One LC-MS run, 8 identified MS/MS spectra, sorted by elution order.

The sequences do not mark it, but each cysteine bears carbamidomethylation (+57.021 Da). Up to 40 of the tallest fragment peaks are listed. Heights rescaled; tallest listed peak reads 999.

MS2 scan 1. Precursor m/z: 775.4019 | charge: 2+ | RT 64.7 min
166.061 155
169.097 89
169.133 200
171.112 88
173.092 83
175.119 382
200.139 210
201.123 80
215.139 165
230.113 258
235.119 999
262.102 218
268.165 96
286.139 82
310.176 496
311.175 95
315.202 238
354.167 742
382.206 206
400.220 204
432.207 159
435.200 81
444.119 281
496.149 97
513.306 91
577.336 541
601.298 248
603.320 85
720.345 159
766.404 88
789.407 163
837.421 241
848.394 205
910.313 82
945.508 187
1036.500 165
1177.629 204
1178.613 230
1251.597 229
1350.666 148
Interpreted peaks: {"175.119": "y1+", "1036.500": "y9+", "1251.597": "y11+", "1350.666": "y12+", "200.139": "b2+", "766.404": "prec-H2O++"}
Best match: AKVSQGFIDSVQDR
Confidence in the match: 0.90
Modified residues: none
Chemical formula: C66H108N20O23
Theoretical neutral mass: 1548.7896 Da
Share of listed intensity explained: 14%
Residues whose order the peaks leave open: A1-K2, S4-Q5, G6-D13

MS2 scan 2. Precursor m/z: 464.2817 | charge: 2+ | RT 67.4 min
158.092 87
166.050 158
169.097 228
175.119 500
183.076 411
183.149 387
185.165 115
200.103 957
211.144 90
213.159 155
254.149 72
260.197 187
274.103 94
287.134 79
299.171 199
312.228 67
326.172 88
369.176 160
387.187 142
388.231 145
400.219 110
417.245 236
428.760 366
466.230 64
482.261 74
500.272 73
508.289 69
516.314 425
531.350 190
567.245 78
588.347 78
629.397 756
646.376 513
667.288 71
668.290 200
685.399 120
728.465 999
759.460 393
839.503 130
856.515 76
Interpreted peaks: {"175.119": "y1+", "417.245": "y3+", "516.314": "y4+", "629.397": "y5+", "728.465": "y6+", "200.103": "b2+", "299.171": "b3+", "158.092": "y1-NH3+", "287.134": "y2-NH3+", "400.219": "y3-NH3+", "839.503": "y7-NH3+", "183.076": "b2-NH3+", "185.165": "int. VL-CO", "213.159": "int. VL", "312.228": "int. VLV"}
Best match: AQVLVLER
Confidence in the match: 0.90
Modified residues: none
Chemical formula: C41H74N12O12
Theoretical neutral mass: 926.5549 Da
Share of listed intensity explained: 56%
Residues whose order the peaks leave open: A1-Q2, L6-E7

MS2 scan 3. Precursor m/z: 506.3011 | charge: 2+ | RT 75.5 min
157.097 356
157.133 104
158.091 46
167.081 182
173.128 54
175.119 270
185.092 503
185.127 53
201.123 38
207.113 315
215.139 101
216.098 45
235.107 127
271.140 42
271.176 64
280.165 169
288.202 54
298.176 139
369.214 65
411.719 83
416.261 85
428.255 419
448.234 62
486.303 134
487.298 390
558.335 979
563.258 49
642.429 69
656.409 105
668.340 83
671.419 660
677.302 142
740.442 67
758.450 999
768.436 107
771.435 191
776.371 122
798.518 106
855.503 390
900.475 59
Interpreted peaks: {"175.119": "y1+", "288.202": "y2+", "416.261": "y3+", "487.298": "y4+", "558.335": "y5+", "671.419": "y6+", "758.450": "y7+", "855.503": "y8+", "428.255": "y8++", "157.097": "b2+", "158.091": "y1-NH3+", "271.176": "y2-NH3+", "740.442": "y7-H2O+", "157.133": "int. IA-CO", "167.081": "int. PS-H2O", "173.128": "int. SI-CO", "185.092": "int. PS", "185.127": "int. IA", "201.123": "int. SI", "271.140": "int. AAQ", "280.165": "int. PSI-H2O", "298.176": "int. PSI", "369.214": "int. PSIA"}
Best match: GVPSIAAQLR
Confidence in the match: 0.99
Modified residues: none
Chemical formula: C44H78N14O13
Theoretical neutral mass: 1010.5873 Da
Share of listed intensity explained: 76%
Residues whose order the peaks leave open: G1-V2

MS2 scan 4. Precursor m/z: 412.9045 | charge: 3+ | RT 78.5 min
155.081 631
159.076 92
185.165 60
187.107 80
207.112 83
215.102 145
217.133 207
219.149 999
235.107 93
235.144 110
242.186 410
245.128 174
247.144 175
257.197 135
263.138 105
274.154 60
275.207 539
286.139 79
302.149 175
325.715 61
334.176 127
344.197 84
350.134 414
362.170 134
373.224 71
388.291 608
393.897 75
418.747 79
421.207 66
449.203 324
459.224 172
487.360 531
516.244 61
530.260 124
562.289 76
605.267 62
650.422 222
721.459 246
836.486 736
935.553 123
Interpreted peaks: {"275.207": "y2+", "388.291": "y3+", "487.360": "y4+", "650.422": "y5+", "325.715": "y5++", "721.459": "y6+", "836.486": "y7+", "418.747": "y7++", "935.553": "y8+", "393.897": "y10+++", "155.081": "b2+", "302.149": "b3+", "516.244": "b5+", "257.197": "y2-H2O+", "274.154": "a3+", "187.107": "int. VD-CO", "207.112": "int. AY-CO", "215.102": "int. VD", "217.133": "int. PF-CO", "219.149": "int. FV-CO", "235.107": "int. AY", "235.144": "int. YV-CO", "242.186": "int. LK", "245.128": "int. PF", "247.144": "int. FV", "263.138": "int. YV", "286.139": "int. VDA", "334.176": "int. AYV", "344.197": "int. PFV", "350.134": "int. DAY", "362.170": "int. FVD", "449.203": "int. VDAY", "459.224": "int. PFVD", "530.260": "int. PFVDA"}
Best match: GPFVDAYVLKK
Confidence in the match: 0.99
Modified residues: none
Chemical formula: C60H93N13O15
Theoretical neutral mass: 1235.6914 Da
Share of listed intensity explained: 95%
Residues whose order the peaks leave open: none

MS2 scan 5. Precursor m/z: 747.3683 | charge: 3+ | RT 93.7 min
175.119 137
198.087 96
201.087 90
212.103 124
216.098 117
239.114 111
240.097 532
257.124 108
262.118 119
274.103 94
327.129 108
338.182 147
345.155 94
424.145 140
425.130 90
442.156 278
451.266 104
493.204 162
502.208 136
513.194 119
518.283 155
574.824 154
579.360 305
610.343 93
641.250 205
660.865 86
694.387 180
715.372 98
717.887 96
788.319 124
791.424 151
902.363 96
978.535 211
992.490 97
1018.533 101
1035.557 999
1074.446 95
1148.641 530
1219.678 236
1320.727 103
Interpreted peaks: {"175.119": "y1+", "338.182": "y2+", "451.266": "y3+", "579.360": "y4+", "694.387": "y5+", "978.535": "y8+", "1035.557": "y9+", "518.283": "y9++", "1148.641": "y10+", "574.824": "y10++", "1219.678": "y11+", "610.343": "y11++", "1320.727": "y12+", "660.865": "y12++", "717.887": "y13++", "791.424": "y14++", "992.490": "y18++", "257.124": "b2+", "1018.533": "y9-NH3+", "239.114": "b2-H2O+", "240.097": "b2-NH3+", "327.129": "b3-NH3+", "442.156": "b4-NH3+", "513.194": "b5-NH3+", "641.250": "b6-H2O+", "788.319": "b7-H2O+", "902.363": "b8-H2O+", "1074.446": "b10-H2O+", "198.087": "int. QS-H2O", "201.087": "int. AE", "216.098": "int. QS", "262.118": "int. FN", "274.103": "int. SDA"}
Best match: QQSDAEFNTALGGNIDKIYR
Confidence in the match: 0.99
Modified residues: none
Chemical formula: C96H150N28O34
Theoretical neutral mass: 2239.0869 Da
Share of listed intensity explained: 88%
Residues whose order the peaks leave open: S3-E6, G13-I15

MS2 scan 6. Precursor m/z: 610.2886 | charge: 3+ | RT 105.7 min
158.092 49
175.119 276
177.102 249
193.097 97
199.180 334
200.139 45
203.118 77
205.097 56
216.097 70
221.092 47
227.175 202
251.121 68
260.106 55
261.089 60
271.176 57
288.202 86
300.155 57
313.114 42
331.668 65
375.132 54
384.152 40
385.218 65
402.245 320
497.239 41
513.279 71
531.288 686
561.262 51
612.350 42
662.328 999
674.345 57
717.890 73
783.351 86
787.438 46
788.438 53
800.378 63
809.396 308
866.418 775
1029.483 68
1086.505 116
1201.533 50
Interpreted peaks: {"175.119": "y1+", "288.202": "y2+", "402.245": "y3+", "531.288": "y4+", "662.328": "y5+", "331.668": "y5++", "809.396": "y6+", "866.418": "y7+", "1029.483": "y8+", "1086.505": "y9+", "1201.533": "y10+", "227.175": "b2+", "800.378": "b8+", "158.092": "y1-NH3+", "271.176": "y2-NH3+", "385.218": "y3-NH3+", "513.279": "y4-H2O+", "783.351": "b8-NH3+", "199.180": "a2+", "177.102": "int. GF-CO", "193.097": "int. GY-CO", "205.097": "int. GF", "216.097": "int. NT", "221.092": "int. GY", "261.089": "int. ME", "300.155": "int. LAD", "375.132": "int. MEN"}
Best match: ILADNTDGYGFMENLR
Confidence in the match: 0.99
Modified residues: none
Chemical formula: C79H121N21O27S
Theoretical neutral mass: 1827.8461 Da
Share of listed intensity explained: 89%
Residues whose order the peaks leave open: A3-T6

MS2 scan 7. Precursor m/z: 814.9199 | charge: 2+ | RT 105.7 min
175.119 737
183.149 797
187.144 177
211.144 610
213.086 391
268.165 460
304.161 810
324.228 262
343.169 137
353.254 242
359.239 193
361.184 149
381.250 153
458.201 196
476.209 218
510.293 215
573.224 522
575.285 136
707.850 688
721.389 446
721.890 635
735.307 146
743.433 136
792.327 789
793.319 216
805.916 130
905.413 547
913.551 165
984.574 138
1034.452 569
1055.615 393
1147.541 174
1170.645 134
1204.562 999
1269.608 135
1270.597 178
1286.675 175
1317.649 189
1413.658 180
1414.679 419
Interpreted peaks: {"175.119": "y1+", "304.161": "y2+", "476.209": "y4+", "575.285": "y5+", "735.307": "y6+", "792.327": "y7+", "905.413": "y8+", "1034.452": "y9+", "1147.541": "y10+", "1204.562": "y11+", "1317.649": "y12+", "1414.679": "y13+", "707.850": "y13++", "458.201": "y4-H2O+", "187.144": "a2+", "805.916": "prec-H2O++", "183.149": "int. PL-CO", "211.144": "int. PL", "268.165": "int. PLG", "381.250": "int. PLGL", "510.293": "int. PLGLE"}
Best match: LTPLGLELGCVGDER
Confidence in the match: 0.99
Modified residues: only the fixed ones
Chemical formula: C69H117N19O24S
Theoretical neutral mass: 1627.8240 Da
Share of listed intensity explained: 65%
Residues whose order the peaks leave open: L1-T2, G12-D13
Likely interfering peptide: ADRDDAAVAAALEALR (2+), giving b3+ 343.169, y3+ 359.239, b5+ 573.224, y9+ 913.551, y11+ 1055.615, y12+ 1170.645, b13+ 1269.608

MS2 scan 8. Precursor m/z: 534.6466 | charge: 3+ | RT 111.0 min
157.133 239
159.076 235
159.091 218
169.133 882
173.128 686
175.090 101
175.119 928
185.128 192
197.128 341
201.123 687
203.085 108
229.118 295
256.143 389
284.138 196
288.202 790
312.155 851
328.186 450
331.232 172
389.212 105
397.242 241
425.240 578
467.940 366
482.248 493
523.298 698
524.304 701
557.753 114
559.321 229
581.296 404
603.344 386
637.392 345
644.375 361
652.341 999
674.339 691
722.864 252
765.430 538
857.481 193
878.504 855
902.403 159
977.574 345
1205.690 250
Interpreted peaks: {"175.119": "y1+", "523.298": "y4+", "652.341": "y5+", "765.430": "y6+", "878.504": "y7+", "977.574": "y8+", "1205.690": "y10+", "603.344": "y10++", "467.940": "y12+++", "201.123": "b2+", "397.242": "b4+", "644.375": "y11-NH3++", "173.128": "a2+", "169.133": "int. PV-CO", "197.128": "int. PV", "229.118": "int. DL", "312.155": "int. PVD", "328.186": "int. VDL", "425.240": "int. PVDL", "524.304": "int. PVDLV", "637.392": "int. PVDLVL"}
Best match: LSPVDLVLIEGYKR
Confidence in the match: 0.99
Modified residues: none
Chemical formula: C74H124N18O21
Theoretical neutral mass: 1600.9188 Da
Share of listed intensity explained: 69%
Residues whose order the peaks leave open: L1-S2, P3-V4, D5-L6, G11-K13

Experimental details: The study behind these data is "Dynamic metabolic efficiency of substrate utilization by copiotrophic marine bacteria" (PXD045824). Species listed for the study: Alteromonas macleodii and Ruegeria pomeroyi DSS-3. The sample: strain: DSS-3; material: cells; medium: acetate. Protease used: trypsin. The measurements were made on Orbitrap Fusion.